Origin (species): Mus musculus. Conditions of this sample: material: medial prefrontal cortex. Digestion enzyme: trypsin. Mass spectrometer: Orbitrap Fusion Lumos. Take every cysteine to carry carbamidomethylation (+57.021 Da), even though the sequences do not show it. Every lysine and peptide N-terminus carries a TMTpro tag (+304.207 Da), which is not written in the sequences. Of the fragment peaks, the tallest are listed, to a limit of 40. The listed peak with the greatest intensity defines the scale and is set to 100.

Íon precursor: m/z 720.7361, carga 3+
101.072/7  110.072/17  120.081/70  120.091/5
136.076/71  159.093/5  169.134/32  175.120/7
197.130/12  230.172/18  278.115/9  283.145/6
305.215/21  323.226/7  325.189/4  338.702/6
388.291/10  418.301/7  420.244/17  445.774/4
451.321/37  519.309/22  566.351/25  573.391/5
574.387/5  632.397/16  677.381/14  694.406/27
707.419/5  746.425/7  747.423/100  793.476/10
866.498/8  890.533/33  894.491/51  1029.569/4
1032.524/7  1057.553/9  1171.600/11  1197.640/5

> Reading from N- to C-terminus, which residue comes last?
The residue is lysine (K).

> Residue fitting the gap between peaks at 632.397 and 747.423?
The gap amounts to 115.026; the matching residue is aspartate (D) at residue mass 115.027.

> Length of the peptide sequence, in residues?
13 residues in total.

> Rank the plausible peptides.
  DVLDFYNVPVQDK, almost certain

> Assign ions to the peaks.
747.423 b4+ | 136.076 Y immonium | 120.081 F immonium | 894.491 b5+ | 451.321 y1+ | 890.533 y5+ | 169.134 int VP-CO | 694.406 y3+ | 566.351 y2+ | 519.309 b2+ | 305.215 cleaved tag | 420.244 b1+ | 632.397 b3+ | 677.381 y3-NH3+ | 197.130 int VP | 1171.600 b7+ | 793.476 y4+ | 1057.553 b6+ | 278.115 int YN | 866.498 a5+ | 101.072 Q immonium | 338.702 y3-H2O++ | 445.774 y5++ | 325.189 int PVQ

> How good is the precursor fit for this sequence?
The expected m/z is 720.7326, making the error +4.9 ppm.

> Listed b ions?
b1, b2, b3, b4, b5, b6 and b7.

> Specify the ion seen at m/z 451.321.
The annotation at m/z 451.321 is y1+, which stands for the last residue (K), charge 1+.

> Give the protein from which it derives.
Large ribosomal subunit protein mL50 (Mrpl50, Q8VDT9), residues 126 to 138.